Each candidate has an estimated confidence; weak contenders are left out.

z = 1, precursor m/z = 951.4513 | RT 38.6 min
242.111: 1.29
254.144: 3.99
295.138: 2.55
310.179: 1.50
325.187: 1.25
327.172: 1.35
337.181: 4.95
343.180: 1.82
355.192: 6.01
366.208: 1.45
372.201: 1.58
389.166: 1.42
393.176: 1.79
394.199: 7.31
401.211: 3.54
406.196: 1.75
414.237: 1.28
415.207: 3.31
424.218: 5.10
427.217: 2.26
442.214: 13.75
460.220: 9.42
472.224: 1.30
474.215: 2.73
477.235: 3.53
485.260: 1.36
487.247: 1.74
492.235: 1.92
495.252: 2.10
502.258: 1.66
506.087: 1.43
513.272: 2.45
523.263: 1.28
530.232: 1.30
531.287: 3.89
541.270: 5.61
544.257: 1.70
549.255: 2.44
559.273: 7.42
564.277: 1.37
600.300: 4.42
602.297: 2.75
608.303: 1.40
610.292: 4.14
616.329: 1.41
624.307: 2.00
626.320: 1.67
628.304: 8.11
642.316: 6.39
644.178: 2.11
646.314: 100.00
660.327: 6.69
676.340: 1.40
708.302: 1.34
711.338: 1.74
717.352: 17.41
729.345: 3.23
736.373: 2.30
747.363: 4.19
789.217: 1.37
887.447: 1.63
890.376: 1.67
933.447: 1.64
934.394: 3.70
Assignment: FSAPGVTSW (firm)
Mods: none
Monoisotopic mass: 950.4498 Da
Precursor mass error: -6.1 ppm
Explained intensity: 69%
Protein: Transmembrane protein 94 (TMEM94, Q12767)
Residues: 302-310
Measured neutral mass: 950.444 Da
Order taken from the database: F1-S2
Fragment assignments: 254.144 -> internal PGV | 325.187 -> internal APGV | 355.192 -> internal PGVT | 393.176 -> y(3)+ | 442.214 -> b(5)-H2O+ | 460.220 -> b(5)+ | 474.215 -> y(4)-H2O+ | 492.235 -> y(4)+ | 531.287 -> a(6)+ | 541.270 -> b(6)-H2O+ | 549.255 -> y(5)+ | 559.273 -> b(6)+ | 628.304 -> y(6)-H2O+ | 642.316 -> b(7)-H2O+ | 646.314 -> y(6)+ | 660.327 -> b(7)+ | 717.352 -> y(7)+ | 729.345 -> b(8)-H2O+ | 747.363 -> b(8)+ | 933.447 -> parent-H2O+ | 934.394 -> parent-NH3+

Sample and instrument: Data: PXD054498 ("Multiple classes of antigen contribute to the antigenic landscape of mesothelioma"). Species of origin: Homo sapiens. Pleural effusion cells lysed; HLA class I complexes immunoprecipitated with W6/32 on Protein A resin, eluted with 10% acetic acid, filtered through a 5 kDa cutoff; Evosep One Whisper 20 SPD, timsTOF Pro 2 DDA with iRT peptides. Sample details: material: pleural effusion cells; clinical group: epithelioid malignant pleural mesothelioma; extract: HLA class I peptides (W6/32 immunoprecipitation). A protease was not used on the sample before the peptides were measured. Instrument = Bruker Daltonics timsTOF series.